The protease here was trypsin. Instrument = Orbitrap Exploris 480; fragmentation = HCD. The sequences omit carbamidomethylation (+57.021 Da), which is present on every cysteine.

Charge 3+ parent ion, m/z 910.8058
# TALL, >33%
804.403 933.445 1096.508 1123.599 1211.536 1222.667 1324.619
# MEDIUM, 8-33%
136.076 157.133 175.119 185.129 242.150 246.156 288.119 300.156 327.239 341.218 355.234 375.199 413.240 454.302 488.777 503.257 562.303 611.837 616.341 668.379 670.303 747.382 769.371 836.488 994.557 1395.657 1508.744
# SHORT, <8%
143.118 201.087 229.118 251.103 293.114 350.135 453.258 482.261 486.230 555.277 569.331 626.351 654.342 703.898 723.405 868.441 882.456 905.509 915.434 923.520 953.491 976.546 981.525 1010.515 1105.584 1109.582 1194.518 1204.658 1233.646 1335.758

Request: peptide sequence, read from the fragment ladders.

The neutral mass is 2729.396 Da for the 3+ precursor at m/z 910.8058.

The y ions, taken from the C-terminus, build up from water plus a proton (19.018):
y1 175.119: +156.101 = R
y2 246.156: +71.037 = A
y3 375.199: +129.043 = E
y4 503.257: +128.058 = Q
y5 616.341: +113.084 = L/I
y6 747.382: +131.041 = M
y7 804.403: +57.021 = G
y8 933.445: +129.042 = E
y9 1096.508: +163.063 = Y
y10 1211.536: +115.028 = D
y11 1324.619: +113.083 = L/I
y12 1395.657: +71.038 = A
y13 1508.744: +113.087 = L/I
Step from the last y ion to MH+: 1221.66 = a stretch that the mass alone does not identify

Beginning at a proton (1.007), read the b ions from the N-terminus:
b2 185.129: +184.122 = maybe A + L/I; order not shown
b3 242.150: +57.021 = G
b4 355.234: +113.084 = L/I
b5 454.302: +99.068 = V
b6 569.331: +115.029 = D
b7 626.351: +57.020 = G
b8 723.405: +97.054 = P
b9 836.488: +113.083 = L/I
b10 923.520: +87.032 = S
b11 994.557: +71.037 = A
b12 1123.599: +129.042 = E
b13 1222.667: +99.068 = V
b14 1335.758: +113.091 = L/I

From these steps alone: <184.122>GLVDGPLSAEVLALDYEGMLQEAR. Leu and Ile weigh the same, so both are written L.

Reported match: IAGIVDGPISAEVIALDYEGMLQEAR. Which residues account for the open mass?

Gap 184.122 -> IA (184.121)
The peptide's calculated mass is 2729.395 Da.

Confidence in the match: confident, 99%
What each peak is: imm Y = 136.076 | a2 = 157.133 | y1 = 175.119 | b2 = 185.129 | internal AE = 201.087 | internal EV = 229.118 | b3 = 242.150 | y2 = 246.156 | internal SAE = 288.119 | internal YE = 293.114 | internal AEV = 300.156 | a4 = 327.239 | internal AGIV = 341.218 | internal YEG = 350.135 | b4 = 355.234 | y3 = 375.199 | internal AEVI = 413.240 | b5 = 454.302 | y4-NH3 = 486.230 | y4 = 503.257 | b6 = 569.331 | y5 = 616.341 | b7 = 626.351 | b8 = 723.405 | y6 = 747.382 | y7 = 804.403 | b9 = 836.488 | b10-H2O = 905.509 | y8-H2O = 915.434 | b10 = 923.520 | y8 = 933.445 | b11-H2O = 976.546 | b11 = 994.557 | y9 = 1096.508 | b12-H2O = 1105.584 | b12 = 1123.599 | y10-NH3 = 1194.518 | b13-H2O = 1204.658 | y10 = 1211.536 | b13 = 1222.667 | y11 = 1324.619 | b14 = 1335.758 | y12 = 1395.657 | y13 = 1508.744